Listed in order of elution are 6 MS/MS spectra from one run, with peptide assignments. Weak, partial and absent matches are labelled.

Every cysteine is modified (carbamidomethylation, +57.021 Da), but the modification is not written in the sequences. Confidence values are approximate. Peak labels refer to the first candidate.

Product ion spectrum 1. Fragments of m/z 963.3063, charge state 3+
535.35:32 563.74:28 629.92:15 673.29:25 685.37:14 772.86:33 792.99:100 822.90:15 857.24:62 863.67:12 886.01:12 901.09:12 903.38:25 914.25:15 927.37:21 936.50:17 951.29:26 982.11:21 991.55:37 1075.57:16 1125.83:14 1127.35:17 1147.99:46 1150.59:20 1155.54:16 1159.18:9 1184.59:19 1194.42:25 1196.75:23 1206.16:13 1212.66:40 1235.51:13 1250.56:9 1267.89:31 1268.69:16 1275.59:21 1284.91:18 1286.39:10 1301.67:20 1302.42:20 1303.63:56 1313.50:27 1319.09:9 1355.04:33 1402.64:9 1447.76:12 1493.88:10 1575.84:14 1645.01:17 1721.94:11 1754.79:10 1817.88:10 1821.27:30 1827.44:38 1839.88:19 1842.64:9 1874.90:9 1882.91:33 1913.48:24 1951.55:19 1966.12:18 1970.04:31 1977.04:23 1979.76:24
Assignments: y6 at 685.37; y8 +CH at 982.11; y11 +SGC at 1286.39; y15^2 at 792.99; y16^2 +E at 857.24; y22^2 at 1267.89; b10 at 1303.63; b13^2 +PSG at 772.86; b24^2 at 1355.04; y23-H2O^2 at 1302.42
Best hit: HQSPDCCECEPSGGSGCCHSSGDCC selected as M+1
Match probability: 85%
Close rivals: -
Taxon: Homo sapiens

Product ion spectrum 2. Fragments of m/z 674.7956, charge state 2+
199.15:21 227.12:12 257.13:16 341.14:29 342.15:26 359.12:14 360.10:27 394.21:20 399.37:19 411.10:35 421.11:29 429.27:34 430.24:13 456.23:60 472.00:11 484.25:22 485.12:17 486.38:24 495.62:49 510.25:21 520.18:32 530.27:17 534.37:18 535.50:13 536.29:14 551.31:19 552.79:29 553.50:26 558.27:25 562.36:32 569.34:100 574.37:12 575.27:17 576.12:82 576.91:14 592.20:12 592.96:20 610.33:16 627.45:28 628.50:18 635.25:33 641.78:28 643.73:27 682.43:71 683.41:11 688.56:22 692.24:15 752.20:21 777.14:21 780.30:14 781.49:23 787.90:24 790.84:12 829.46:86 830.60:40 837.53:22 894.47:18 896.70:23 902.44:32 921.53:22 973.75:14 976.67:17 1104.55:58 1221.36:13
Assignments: y3 +HGK at 341.14; y4 +D at 456.23; y5 +L at 569.34; y6 +I at 682.43; y7 +F at 829.46; y8^2 +C at 495.62; y9 +D at 1104.55; y9^2 at 552.79; b3 +[Formyl]-SED at 360.10; b4 +C at 520.18; b6 +FI at 780.30; y5-H2O at 551.31; b2-H2O at 227.12; y6+i at 683.41; y7+i at 830.60
Best hit: [Formyl]-SEDCFILDHGK
Match probability: 85%
Close rivals: -

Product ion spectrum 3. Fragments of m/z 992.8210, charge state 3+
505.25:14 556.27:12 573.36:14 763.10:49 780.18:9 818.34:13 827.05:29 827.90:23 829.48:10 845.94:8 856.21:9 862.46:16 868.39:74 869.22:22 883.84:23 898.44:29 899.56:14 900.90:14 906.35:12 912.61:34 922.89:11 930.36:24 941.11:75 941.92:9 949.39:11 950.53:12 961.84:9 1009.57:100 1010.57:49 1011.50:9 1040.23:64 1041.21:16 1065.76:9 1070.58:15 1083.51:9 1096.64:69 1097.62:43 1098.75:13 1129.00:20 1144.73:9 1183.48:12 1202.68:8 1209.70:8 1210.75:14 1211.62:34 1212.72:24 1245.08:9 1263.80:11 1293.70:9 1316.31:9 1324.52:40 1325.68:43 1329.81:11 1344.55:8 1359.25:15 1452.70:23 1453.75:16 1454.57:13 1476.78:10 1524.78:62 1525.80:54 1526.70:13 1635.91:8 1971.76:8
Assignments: y5 at 573.36; y8 +PLE at 912.61; y9 +P at 1009.57; y9^2 at 505.25; y10 +S at 1096.64; y11 +D at 1211.62; y14 +PSE at 1524.78; y14^2 at 763.10; y15^2 +K at 827.05; y19^2 at 1040.23; y25^2 at 1359.25; y26^3 +A at 930.36; b9 at 898.44; b12 +PTI at 1209.70; b14 +DK at 1452.70; b23^2 at 1202.68; b24^3 +M at 845.94; y5-NH3 at 556.27; b17^2 or b25^3 at 883.84; y17^2 or b18^2 at 941.11; b25^2 or b13 at 1324.52; b9+i at 899.56; y9+i at 1010.57; y10+i at 1097.62; y11+i at 1212.72; b14+i at 1453.75; y14+i at 1525.80
Best hit: GMAD[Dehydrated]QDGLKPTIDKPSEDSPPLEMLGPR
Match probability: 20%
Close rivals: GMADQD[Dehydrated]GLKPTIDKPSEDSPPLEMLGPR (20%)

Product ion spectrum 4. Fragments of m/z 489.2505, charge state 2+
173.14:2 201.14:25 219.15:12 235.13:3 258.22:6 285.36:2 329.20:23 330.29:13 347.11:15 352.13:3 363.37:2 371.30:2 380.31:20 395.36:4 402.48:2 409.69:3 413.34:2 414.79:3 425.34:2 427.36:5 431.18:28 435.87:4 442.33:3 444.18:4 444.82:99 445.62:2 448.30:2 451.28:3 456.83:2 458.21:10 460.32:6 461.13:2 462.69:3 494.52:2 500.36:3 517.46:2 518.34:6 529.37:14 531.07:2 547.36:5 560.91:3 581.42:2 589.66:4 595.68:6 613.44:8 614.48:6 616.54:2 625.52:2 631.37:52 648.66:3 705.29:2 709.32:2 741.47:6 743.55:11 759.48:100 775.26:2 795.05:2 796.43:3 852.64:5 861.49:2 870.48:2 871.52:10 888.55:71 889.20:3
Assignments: y2 +EA at 219.15; y3 +Q at 347.11; y4 +L at 460.32; y5 +S at 547.36; b4 at 431.18; b5 +S at 518.34; b6 +L at 631.37; b7 +Q at 759.48; b8 +E at 888.55; y2-H2O at 201.14; y3-H2O at 329.20; y4-H2O at 442.33; y5-H2O at 529.37; b4-H2O at 413.34; b5-H2O at 500.36; b6-H2O at 613.44; b7-H2O at 741.47; b8-H2O at 870.48; b8-NH3 at 871.52; y4+i at 461.13
Best hit: FPSVSLQEA
Match probability: 99%
Close rivals: -
Taxon: Homo sapiens

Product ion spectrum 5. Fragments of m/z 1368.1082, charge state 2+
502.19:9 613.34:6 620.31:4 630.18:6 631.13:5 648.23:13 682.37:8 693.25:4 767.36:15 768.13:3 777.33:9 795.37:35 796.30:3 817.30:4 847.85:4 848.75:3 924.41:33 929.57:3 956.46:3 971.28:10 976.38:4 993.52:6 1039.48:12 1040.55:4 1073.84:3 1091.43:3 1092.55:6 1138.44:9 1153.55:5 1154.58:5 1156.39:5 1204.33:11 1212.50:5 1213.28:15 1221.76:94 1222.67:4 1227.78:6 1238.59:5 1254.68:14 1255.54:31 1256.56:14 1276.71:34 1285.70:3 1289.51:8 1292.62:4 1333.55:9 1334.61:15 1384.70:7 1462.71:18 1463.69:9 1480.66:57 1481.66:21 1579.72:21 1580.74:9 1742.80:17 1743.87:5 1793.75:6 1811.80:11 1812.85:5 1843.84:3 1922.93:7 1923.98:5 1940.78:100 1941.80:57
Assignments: y5 at 682.37; y7 +EI at 924.41; y8 +D at 1039.48; y9 +N at 1153.55; y10 +T at 1254.68; y12 +EP at 1480.66; y13 +V at 1579.72; y14 +Y at 1742.80; y15 +T at 1843.84; y16 +P at 1940.78; y20^2 at 1221.76; y21^2 +Q at 1285.70; b5 at 648.23; b8 +FPT at 993.52; b9 +Y at 1156.39; b10 +V at 1255.54; b11 +E at 1384.70; b15 at 1811.80; y11-H2O at 1333.55; y11-NH3 at 1334.61; y12-H2O at 1462.71; y20-H2O^2 at 1212.50; y21-H2O^2 at 1276.71; b4-NH3 at 502.19; b5-H2O at 630.18; b8-NH3 at 976.38; b9-H2O at 1138.44; b10-NH3 at 1238.59; b15-H2O at 1793.75; a5 at 620.31; a6 at 767.36; b6-H2O or y6-H2O at 777.33; y6 or b6 at 795.37; y16^2 or b16^2 at 971.28; y8+i at 1040.55; y9+i at 1154.58; b10+i at 1256.56; y13+i at 1580.74; y14+i at 1743.87; b15+i at 1812.85; y16+i at 1941.80
Best hit: [Formyl]-HQPQEFPTYVEPTNDEICEAFR
Match probability: 85%
Close rivals: -

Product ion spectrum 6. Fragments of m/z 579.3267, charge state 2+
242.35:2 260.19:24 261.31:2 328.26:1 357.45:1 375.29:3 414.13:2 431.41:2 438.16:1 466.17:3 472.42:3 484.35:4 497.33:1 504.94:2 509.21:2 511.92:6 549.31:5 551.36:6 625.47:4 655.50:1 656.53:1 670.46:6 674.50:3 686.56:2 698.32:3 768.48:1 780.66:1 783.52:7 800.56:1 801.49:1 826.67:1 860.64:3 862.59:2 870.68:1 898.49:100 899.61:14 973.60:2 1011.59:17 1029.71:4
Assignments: y2 +LK at 260.19; y3 +D at 375.29; y5 +WL at 674.50; y6 +W at 860.64; b3 +[Formyl]-RLW at 484.35; b4 +W at 670.46; b5 +L at 783.52; b6 +D at 898.49; b7 +L at 1011.59; b6+i at 899.61
Best hit: [Formyl]-RLWWLDLK
Match probability: 85%
Close rivals: -
Taxon: Homo sapiens

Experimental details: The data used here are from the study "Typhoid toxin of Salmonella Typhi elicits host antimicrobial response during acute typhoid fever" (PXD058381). Biological source: Homo sapiens. Sample details: material: blood plasma, immunodepleted of 14 abundant proteins. The peptides result from digestion with trypsin. Run on LTQ Orbitrap Elite, fragmented with CID. Fragment tolerance: 0.5 m/z.